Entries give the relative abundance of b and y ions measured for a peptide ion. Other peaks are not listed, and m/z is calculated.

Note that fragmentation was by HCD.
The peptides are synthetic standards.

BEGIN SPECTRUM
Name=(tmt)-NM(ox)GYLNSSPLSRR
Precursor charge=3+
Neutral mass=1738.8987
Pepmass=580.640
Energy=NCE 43
166.114, 2 <y2(2+)>
175.119, 100 <y1>
314.698, 44 <y5(2+)>
331.220, 7 <y2>
344.213, 49 <b1>
358.214, 24 <y6(2+)>
401.730, 11 <y7(2+)>
418.252, 7 <y3>
458.752, 9 <y8(2+)>
491.249, 9 <b2>
531.336, 9 <y4>
548.270, 52 <b3>
596.825, 4 <y10(2+)>
625.336, 16 <y11(2+)>
628.389, 28 <y5>
711.333, 33 <b4>
715.421, 8 <y6>
802.453, 6 <y7>
824.417, 9 <b5>
916.496, 7 <y8>
1029.580, 2 <y9>
END SPECTRUM

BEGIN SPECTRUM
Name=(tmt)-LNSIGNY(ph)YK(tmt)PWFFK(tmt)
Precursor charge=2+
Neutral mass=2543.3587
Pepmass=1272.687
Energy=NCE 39
343.254, 35 <b1>
376.276, 45 <y1>
457.297, 34 <b2>
523.344, 43 <y2>
544.329, 54 <b3>
657.413, 30 <b4>
670.413, 31 <y3>
714.435, 13 <b5>
737.437, 2 <y7(2+)>
796.418, 15 <b9(2+)>
828.478, 17 <b6>
856.492, 8 <y4>
858.951, 1 <y8(2+)>
915.973, 3 <y9(2+)>
937.984, 4 <b11(2+)>
944.484, 9 <y10(2+)>
953.545, 100 <y5>
1001.026, 2 <y11(2+)>
1011.518, 5 <b12(2+)>
1044.542, 3 <y12(2+)>
1071.507, 7 <b7>
1085.052, 3 <b13(2+)>
1101.563, 3 <y13(2+)>
1234.571, 6 <b8>
1310.802, 6 <y6>
1473.866, 2 <y7>
1591.829, 4 <b9>
END SPECTRUM

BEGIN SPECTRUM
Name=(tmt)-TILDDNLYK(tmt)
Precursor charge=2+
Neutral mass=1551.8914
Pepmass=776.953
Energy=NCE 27
376.276, 72 <y1>
444.302, 33 <b2>
539.339, 35 <y2>
557.386, 26 <b3>
672.413, 73 <b4>
766.466, 100 <y4>
787.440, 96 <b5>
881.493, 51 <y5>
901.483, 11 <b6>
996.520, 20 <y6>
1014.567, 17 <b7>
1109.604, 15 <y7>
1177.630, 16 <b8>
END SPECTRUM

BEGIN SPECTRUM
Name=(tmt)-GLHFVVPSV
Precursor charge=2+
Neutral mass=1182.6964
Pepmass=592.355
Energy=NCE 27
205.118, 4 <y2>
302.171, 100 <y3>
342.705, 22 <b4(2+)>
392.239, 45 <b5(2+)>
401.239, 11 <y4>
441.774, 42 <b6(2+)>
490.300, 3 <b7(2+)>
533.816, 3 <b8(2+)>
537.335, 6 <b3>
684.403, 6 <b4>
783.471, 24 <b5>
882.540, 82 <b6>
END SPECTRUM

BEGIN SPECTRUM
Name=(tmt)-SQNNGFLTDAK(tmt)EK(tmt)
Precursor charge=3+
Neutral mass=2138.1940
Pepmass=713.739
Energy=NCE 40
317.202, 35 <b1>
376.276, 92 <y1>
445.261, 17 <b2>
467.310, 100 <y4(2+)>
505.318, 27 <y2>
559.304, 26 <b3>
575.348, 20 <y6(2+)>
631.890, 10 <y7(2+)>
673.347, 19 <b4>
730.368, 41 <b5>
733.935, 13 <y9(2+)>
790.956, 11 <y10(2+)>
817.949, 12 <b11(2+)>
862.576, 12 <y3>
877.437, 39 <b6>
882.470, 8 <b12(2+)>
990.521, 17 <b7>
1048.640, 15 <y5>
1091.568, 11 <b8>
1149.688, 22 <y6>
1206.595, 59 <b9>
1262.772, 11 <y7>
1277.632, 7 <b10>
END SPECTRUM

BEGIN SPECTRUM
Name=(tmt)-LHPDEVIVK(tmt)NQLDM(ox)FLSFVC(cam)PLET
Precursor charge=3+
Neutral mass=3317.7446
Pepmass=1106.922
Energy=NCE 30
120.066, 1 <y1>
249.108, 11 <y2>
343.254, 10 <b1>
362.192, 4 <y3>
411.221, 3 <b5(2+)>
459.245, 100 <y4>
460.756, 11 <b6(2+)>
480.313, 29 <b2>
517.298, 7 <b7(2+)>
566.832, 3 <b8(2+)>
619.276, 61 <y5>
692.393, 15 <b4>
718.344, 4 <y6>
745.461, 33 <b9(2+)>
802.482, 12 <b10(2+)>
821.435, 4 <b5>
866.512, 20 <b11(2+)>
920.504, 7 <b6>
923.054, 27 <b12(2+)>
952.444, 2 <y8>
980.567, 54 <b13(2+)>
1033.588, 8 <b7>
1054.085, 20 <b14(2+)>
1127.619, 33 <b15(2+)>
1132.656, 8 <b8>
1184.161, 65 <b16(2+)>
1227.677, 34 <b17(2+)>
1301.211, 43 <b18(2+)>
1350.745, 83 <b19(2+)>
1430.761, 27 <b20(2+)>
END SPECTRUM

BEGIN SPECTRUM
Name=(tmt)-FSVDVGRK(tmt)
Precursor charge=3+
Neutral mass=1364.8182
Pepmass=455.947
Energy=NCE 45
266.692, 2 <y2(2+)>
295.203, 8 <y3(2+)>
344.737, 63 <y4(2+)>
376.276, 65 <y1>
377.239, 47 <b1>
402.250, 2 <y5(2+)>
464.271, 86 <b2>
495.301, 5 <y7(2+)>
563.339, 27 <b3>
589.398, 3 <y3>
678.366, 100 <b4>
688.467, 5 <y4>
803.494, 3 <y5>
989.594, 3 <y7>
END SPECTRUM

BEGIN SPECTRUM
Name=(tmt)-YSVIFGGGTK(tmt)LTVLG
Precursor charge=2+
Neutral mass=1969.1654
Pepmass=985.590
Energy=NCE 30
189.123, 1 <y2>
393.234, 16 <b1>
480.266, 14 <b2>
579.334, 31 <b3>
692.418, 39 <b4>
734.932, 20 <b10(2+)>
791.474, 37 <b11(2+)>
839.486, 22 <b5>
841.998, 58 <b12(2+)>
859.581, 4 <y6>
891.532, 100 <b13(2+)>
896.508, 8 <b6>
948.074, 95 <b14(2+)>
953.529, 7 <b7>
960.629, 3 <y7>
1010.551, 2 <b8>
1017.651, 4 <y8>
1074.672, 8 <y9>
1111.599, 3 <b9>
1131.693, 25 <y10>
1278.762, 31 <y11>
1391.846, 17 <y12>
1468.856, 1 <b10>
1490.914, 4 <y13>
1577.946, 8 <y14>
1581.940, 1 <b11>
END SPECTRUM

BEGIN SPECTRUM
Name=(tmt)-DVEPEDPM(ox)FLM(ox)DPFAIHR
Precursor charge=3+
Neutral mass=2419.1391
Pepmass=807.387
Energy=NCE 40
175.119, 25 <y1>
312.178, 14 <y2>
322.187, 2 <y5(2+)>
345.197, 27 <b1>
370.714, 3 <y6(2+)>
425.262, 7 <y3>
444.266, 23 <b2>
496.299, 9 <y4>
573.308, 83 <b3>
643.367, 6 <y5>
670.361, 4 <b4>
740.420, 100 <y6>
799.404, 16 <b5>
855.447, 9 <y7>
914.430, 86 <b6>
1002.483, 5 <y8>
1011.483, 3 <b7>
1115.567, 2 <y9>
1158.519, 3 <b8>
1262.635, 1 <y10>
END SPECTRUM

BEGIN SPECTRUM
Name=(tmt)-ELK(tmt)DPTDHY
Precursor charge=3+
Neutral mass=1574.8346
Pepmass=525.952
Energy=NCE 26
182.081, 3 <y1>
319.140, 11 <y2>
415.281, 2 <b3(2+)>
434.167, 2 <y3>
472.297, 8 <b2>
472.794, 100 <b4(2+)>
571.845, 6 <b6(2+)>
629.358, 68 <b7(2+)>
632.267, 20 <y5>
697.888, 7 <b8(2+)>
END SPECTRUM

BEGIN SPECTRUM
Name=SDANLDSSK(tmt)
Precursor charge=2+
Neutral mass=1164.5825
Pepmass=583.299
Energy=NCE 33
203.066, 19 <b2>
274.103, 15 <b3>
376.276, 23 <y1>
388.146, 24 <b4>
463.308, 30 <y2>
501.230, 15 <b5>
550.340, 70 <y3>
665.367, 100 <y4>
778.451, 25 <y5>
892.494, 6 <y6>
END SPECTRUM

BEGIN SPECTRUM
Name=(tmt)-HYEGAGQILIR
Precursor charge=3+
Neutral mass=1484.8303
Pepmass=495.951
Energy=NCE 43
175.119, 38 <y1>
184.118, 7 <b1(2+)>
265.650, 3 <b2(2+)>
288.203, 10 <y2>
330.171, 9 <b3(2+)>
358.682, 28 <b4(2+)>
367.229, 100 <b1>
394.200, 4 <b5(2+)>
401.287, 22 <y3>
422.711, 2 <b6(2+)>
514.371, 18 <y4>
530.292, 14 <b2>
642.430, 4 <y5>
659.335, 7 <b3>
699.451, 15 <y6>
716.357, 10 <b4>
770.488, 2 <y7>
787.394, 3 <b5>
827.510, 8 <y8>
844.415, 3 <b6>
956.552, 1 <y9>
972.474, 2 <b7>
END SPECTRUM

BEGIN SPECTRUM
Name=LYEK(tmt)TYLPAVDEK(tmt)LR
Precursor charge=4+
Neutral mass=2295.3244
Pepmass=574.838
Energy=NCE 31
175.119, 15 <y1>
277.155, 5 <b2>
323.234, 2 <y3(2+)>
382.231, 3 <b4(2+)>
386.234, 4 <y8(3+)>
387.755, 6 <y4(2+)>
432.755, 3 <b5(2+)>
494.803, 4 <y6(2+)>
514.287, 2 <b6(2+)>
530.322, 7 <y7(2+)>
570.829, 9 <b7(2+)>
578.848, 100 <y8(2+)>
631.052, 12 <y12(3+)>
635.390, 37 <y9(2+)>
674.066, 25 <y13(3+)>
716.922, 10 <y10(2+)>
728.421, 8 <y14(3+)>
763.455, 4 <b4>
767.446, 8 <y11(2+)>
864.503, 3 <b5>
1027.566, 3 <b6>
END SPECTRUM

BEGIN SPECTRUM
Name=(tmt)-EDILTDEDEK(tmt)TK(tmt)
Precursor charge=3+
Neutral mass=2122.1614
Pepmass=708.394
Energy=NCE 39
359.213, 21 <b1>
376.276, 26 <y1>
417.794, 18 <y3(2+)>
474.240, 100 <b2>
477.323, 18 <y2>
482.316, 68 <y4(2+)>
539.829, 12 <y5(2+)>
587.324, 34 <b3>
604.350, 36 <y6(2+)>
661.864, 6 <y7(2+)>
700.408, 25 <b4>
712.388, 12 <y8(2+)>
768.930, 11 <y9(2+)>
801.456, 6 <b5>
823.930, 6 <b10(2+)>
825.472, 12 <y10(2+)>
834.581, 3 <y3>
874.454, 4 <b11(2+)>
882.985, 8 <y11(2+)>
916.482, 26 <b6>
963.624, 2 <y4>
1045.525, 5 <b7>
1078.651, 4 <y5>
1160.552, 15 <b8>
1289.595, 3 <b9>
1322.720, 3 <y7>
END SPECTRUM